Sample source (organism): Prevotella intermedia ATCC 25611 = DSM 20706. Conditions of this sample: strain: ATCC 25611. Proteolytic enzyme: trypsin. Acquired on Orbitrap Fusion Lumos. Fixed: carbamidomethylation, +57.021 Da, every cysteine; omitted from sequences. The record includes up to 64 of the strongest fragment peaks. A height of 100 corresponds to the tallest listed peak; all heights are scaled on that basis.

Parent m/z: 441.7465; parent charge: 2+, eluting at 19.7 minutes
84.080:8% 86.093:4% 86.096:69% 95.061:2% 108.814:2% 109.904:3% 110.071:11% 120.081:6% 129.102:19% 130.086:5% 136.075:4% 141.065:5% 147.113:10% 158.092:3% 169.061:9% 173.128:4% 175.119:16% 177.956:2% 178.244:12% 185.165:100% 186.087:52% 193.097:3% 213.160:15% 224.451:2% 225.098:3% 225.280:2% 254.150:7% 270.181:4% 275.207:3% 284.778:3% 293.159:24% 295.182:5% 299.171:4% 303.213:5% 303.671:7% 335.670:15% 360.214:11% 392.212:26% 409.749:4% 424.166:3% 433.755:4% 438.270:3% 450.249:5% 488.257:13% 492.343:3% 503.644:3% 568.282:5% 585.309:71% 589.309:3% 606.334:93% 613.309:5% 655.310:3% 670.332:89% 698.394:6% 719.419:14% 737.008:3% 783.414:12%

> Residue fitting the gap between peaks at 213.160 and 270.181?
The observed gap, 57.021, agrees with the residue mass of glycine (G), 57.021.

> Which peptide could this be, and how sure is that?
{"VIGYM[+15.9949]KR": "99%"}

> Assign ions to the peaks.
[(175.12, "y1"), (303.21, "y2"), (450.25, "y3"), (613.31, "y4"), (670.33, "y5"), (335.67, "y5²⁺"), (783.41, "y6"), (392.21, "y6²⁺"), (213.16, "b2"), (270.18, "b3"), (158.09, "y1-NH3"), (606.33, "y5-CH4SO"), (303.67, "y5-CH4SO²⁺"), (719.42, "y6-CH4SO"), (360.21, "y6-CH4SO²⁺"), (185.17, "a2"), (409.75, "p-CH4SO²⁺"), (84.08, "immonium K-NH3"), (86.10, "immonium L/I"), (136.08, "immonium Y")]
Probably mixed in: ANLPANQR/2 at m/z 442.24, with b2 186.09, b3 299.17, y4 488.26, y5 585.31, y6 698.39